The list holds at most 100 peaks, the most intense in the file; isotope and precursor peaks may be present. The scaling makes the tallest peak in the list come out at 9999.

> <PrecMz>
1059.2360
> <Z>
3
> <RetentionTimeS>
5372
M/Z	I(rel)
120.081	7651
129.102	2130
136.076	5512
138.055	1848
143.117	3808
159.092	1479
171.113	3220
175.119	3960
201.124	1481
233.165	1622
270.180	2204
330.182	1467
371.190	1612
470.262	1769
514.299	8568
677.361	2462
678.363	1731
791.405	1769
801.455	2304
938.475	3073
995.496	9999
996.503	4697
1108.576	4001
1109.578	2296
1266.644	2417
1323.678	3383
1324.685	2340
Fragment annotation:
mz,ion
175.119,y1
514.299,y4
677.361,y5
791.405,y6
938.475,y7
995.496,y8
1108.576,y9
1266.644,y11
1323.678,y12
171.113,b2
270.180,b3
470.262,b5
801.455,b8
330.182,y5-H2O++
143.117,a2
201.124,IS internal
120.081,immonium F
136.076,immonium Y
678.363,y5 13C
996.503,y8 13C
1109.578,y9 13C
1324.685,y12 13C
First choice: AVVAEFLAMTLFVFISIGSALGFNYPLER - 0.90
Elemental formula: C152H231N33O39S
Calculated monoisotopic mass: 3174.6828 Da
Precursor mass error: +1.1 ppm
Intensity explained: 90%
Backbone bonds with an ion: 13 of 28
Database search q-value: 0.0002
From protein: Aquaporin-1 (Aqp1, Q02013)
Position in protein: 13-41

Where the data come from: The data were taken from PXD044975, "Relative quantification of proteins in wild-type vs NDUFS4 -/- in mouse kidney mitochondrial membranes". Organism: Mus musculus. Cleavage enzyme: trypsin. MS instrument: Q Exactive HF | fragmentation: HCD.